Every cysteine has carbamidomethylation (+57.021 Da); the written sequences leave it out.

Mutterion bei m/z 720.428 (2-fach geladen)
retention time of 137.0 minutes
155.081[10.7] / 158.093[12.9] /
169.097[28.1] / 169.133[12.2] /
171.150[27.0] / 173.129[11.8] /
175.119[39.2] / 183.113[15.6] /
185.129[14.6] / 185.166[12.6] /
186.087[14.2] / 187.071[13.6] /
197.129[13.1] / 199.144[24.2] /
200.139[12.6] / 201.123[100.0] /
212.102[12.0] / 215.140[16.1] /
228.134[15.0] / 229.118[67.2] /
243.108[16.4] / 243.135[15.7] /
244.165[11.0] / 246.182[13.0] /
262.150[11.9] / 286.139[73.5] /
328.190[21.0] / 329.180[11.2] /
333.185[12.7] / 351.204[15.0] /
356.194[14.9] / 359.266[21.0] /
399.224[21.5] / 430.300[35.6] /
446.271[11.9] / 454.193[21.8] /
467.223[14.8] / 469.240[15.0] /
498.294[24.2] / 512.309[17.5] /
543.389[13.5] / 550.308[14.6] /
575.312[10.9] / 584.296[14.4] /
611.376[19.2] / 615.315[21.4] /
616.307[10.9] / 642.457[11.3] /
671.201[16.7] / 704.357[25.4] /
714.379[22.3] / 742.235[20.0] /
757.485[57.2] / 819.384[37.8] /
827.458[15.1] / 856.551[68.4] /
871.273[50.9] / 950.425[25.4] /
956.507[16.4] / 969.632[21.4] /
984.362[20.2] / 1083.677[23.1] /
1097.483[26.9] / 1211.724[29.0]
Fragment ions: 246.182 y2 | 359.266 y3 | 430.300 y4 | 543.389 y5 | 642.457 y6 | 757.485 y7 | 856.551 y8 | 969.632 y9 | 1083.677 y10 | 1211.724 y12 | 229.118 b2 | 286.139 b3 | 584.296 b6 | 454.193 b5-NH3 | 201.123 a2 | 243.108 internal GAN | 356.194 internal GANL | 399.224 internal DVIA
Suggested sequence: VEGANLVDVIALVK
Match confidence: almost certain, 99%
Elemental formula: C65H114N16O20 | Explained intensity: 43% | Bond coverage: 11 of 13 | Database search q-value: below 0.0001 | Source protein: Glutamate--tRNA ligase (gltX, Q1LLF7) | Precursor neutral mass: 1438.841 Da | Order taken from the database: V1-E2, V13-K14

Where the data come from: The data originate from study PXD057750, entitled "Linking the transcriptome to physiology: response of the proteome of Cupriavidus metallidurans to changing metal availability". Species: Cupriavidus metallidurans CH34. Sample details: medium: Tris-buffered mineral salt medium with sodium gluconate. Proteins were subjected to digestion with trypsin. For these measurements the instrument was Orbitrap Exploris 480 and fragmentation was done by HCD.